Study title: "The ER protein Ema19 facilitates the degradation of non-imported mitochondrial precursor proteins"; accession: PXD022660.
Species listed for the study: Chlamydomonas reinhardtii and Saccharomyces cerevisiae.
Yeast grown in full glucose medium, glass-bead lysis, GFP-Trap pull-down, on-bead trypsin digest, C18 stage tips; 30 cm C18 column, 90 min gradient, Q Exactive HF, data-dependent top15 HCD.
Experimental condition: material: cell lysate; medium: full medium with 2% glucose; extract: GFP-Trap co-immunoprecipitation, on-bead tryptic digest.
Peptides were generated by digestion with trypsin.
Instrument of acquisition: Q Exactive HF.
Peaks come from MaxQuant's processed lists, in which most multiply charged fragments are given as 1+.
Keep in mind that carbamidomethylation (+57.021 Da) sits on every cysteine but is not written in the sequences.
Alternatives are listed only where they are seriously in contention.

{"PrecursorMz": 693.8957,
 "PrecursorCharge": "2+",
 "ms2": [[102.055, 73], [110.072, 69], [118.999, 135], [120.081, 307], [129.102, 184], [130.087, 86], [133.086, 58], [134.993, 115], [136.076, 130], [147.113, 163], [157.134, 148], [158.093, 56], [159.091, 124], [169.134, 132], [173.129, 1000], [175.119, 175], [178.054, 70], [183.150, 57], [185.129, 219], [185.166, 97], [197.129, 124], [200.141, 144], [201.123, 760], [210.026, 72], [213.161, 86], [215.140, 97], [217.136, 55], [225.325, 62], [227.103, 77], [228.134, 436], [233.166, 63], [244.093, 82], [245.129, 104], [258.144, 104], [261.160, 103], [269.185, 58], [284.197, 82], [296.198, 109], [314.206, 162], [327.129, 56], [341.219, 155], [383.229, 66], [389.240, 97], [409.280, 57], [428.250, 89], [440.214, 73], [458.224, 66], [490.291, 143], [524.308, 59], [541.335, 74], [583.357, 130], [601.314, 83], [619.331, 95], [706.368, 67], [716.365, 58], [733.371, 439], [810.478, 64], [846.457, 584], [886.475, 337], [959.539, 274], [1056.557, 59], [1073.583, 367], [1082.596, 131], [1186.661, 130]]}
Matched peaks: 102.055 -> imm E | 129.102 -> y1-H2O | 130.087 -> y1-NH3 | 147.113 -> y1 | 173.129 -> a2 | 197.129 -> int TL-H2O | 200.141 -> int LN-CO | 201.123 -> b2 | 215.140 -> int TL | 228.134 -> int LN | 244.093 -> int NE | 258.144 -> y2-H2O | 296.198 -> b3-H2O | 314.206 -> b3 | 341.219 -> int LLN | 389.240 -> y3 | 428.250 -> b4 | 458.224 -> int LNET | 490.291 -> y4 | 524.308 -> b5-NH3 | 541.335 -> b5 | 601.314 -> y5-H2O | 619.331 -> y5 | 733.371 -> y6 | 846.457 -> y7 | 959.539 -> y8 | 1056.557 -> y9-NH3 | 1073.583 -> y9 | 1186.661 -> y10
Match: SLLNLLNETLEK [firm]
PTMs: none
Formula: C61H107N15O21
Cleavages seen: 9 of 11
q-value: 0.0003
Observed mass: 1385.777 Da
Residues the ladder does not order: S1-L2, L10-E11